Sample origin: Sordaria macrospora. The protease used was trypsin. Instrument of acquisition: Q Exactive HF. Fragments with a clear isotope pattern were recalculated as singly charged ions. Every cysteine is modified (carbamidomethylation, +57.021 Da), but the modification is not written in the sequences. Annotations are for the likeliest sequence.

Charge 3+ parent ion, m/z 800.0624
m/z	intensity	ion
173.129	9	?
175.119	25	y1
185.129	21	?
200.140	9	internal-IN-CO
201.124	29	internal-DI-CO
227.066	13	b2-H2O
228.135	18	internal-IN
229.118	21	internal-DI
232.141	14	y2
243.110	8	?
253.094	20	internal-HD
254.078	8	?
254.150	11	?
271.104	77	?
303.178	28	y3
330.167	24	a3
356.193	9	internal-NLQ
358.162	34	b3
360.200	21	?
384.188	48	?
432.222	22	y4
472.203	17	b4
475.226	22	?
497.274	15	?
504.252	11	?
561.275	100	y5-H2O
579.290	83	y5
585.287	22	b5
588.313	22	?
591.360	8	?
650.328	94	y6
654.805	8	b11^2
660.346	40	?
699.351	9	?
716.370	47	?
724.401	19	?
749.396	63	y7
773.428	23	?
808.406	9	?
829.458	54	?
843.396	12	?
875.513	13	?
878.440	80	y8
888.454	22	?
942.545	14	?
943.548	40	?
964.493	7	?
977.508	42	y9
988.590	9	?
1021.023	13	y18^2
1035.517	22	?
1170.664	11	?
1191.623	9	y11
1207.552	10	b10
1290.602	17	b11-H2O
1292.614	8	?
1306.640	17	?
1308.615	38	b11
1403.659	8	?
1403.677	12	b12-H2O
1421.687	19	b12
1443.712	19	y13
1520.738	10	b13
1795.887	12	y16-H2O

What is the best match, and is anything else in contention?
(ac)-SDINLQEIHDTLVEVAFEAGR
Assignment confidence: highly likely

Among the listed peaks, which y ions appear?
y1, y2, y3, y4, y5, y6, y7, y8, y9, y11, y13 and y18.

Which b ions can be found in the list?
b3, b4, b5, b10, b11, b12 and b13.

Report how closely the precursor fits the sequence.
Theory gives m/z 800.0677; the error is then -6.6 ppm.